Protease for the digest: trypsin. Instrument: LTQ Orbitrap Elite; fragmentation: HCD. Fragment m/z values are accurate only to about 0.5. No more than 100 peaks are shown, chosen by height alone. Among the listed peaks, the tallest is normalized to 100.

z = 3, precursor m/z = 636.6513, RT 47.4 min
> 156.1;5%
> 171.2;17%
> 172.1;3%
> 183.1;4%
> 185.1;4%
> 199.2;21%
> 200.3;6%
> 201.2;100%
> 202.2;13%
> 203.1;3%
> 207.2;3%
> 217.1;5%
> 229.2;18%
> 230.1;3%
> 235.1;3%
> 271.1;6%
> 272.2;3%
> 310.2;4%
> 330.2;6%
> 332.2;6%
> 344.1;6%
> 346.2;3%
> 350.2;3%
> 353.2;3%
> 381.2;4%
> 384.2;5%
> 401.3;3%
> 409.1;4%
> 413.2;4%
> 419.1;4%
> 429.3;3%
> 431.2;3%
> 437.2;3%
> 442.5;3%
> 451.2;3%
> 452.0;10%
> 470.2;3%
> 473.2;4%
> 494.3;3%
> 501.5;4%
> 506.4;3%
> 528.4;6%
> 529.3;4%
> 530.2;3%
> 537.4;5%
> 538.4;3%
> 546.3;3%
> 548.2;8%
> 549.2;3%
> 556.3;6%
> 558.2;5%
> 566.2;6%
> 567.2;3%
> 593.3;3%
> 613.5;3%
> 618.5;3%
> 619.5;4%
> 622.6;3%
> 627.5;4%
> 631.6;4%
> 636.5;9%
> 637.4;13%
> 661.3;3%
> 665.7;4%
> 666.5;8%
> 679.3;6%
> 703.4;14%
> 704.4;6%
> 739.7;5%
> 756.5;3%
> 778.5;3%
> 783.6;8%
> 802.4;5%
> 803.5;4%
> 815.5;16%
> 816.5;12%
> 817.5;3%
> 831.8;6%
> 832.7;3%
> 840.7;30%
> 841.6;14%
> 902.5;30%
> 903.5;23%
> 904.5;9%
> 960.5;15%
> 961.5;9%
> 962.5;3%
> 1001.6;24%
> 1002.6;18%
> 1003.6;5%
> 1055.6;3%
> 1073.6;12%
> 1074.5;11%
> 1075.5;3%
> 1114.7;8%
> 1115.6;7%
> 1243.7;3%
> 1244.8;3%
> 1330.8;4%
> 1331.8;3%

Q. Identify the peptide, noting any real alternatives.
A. DIDSFSEIVSPSHLAYK (prob. 0.99)

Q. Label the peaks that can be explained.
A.
m/z 310.2: y2+
m/z 381.2: y3+
m/z 494.3: y4+
m/z 815.5: y7+
m/z 902.5: y8+
m/z 452.0: y8++
m/z 1001.6: y9+
m/z 501.5: y9++
m/z 1114.7: y10+
m/z 1243.7: y11+
m/z 622.6: y11++
m/z 1330.8: y12+
m/z 840.7: y15++
m/z 229.2: b2+
m/z 344.1: b3+
m/z 431.2: b4+
m/z 413.2: b4-H2O+
m/z 201.2: a2+
m/z 1002.6: y9+ iso1
m/z 1115.6: y10+ iso1
m/z 1244.8: y11+ iso1
m/z 1331.8: y12+ iso1

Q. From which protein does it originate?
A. Sulfatase (Ccel_3382, B8I1N5, Ruminiclostridium cellulolyticum), residues 750 to 766.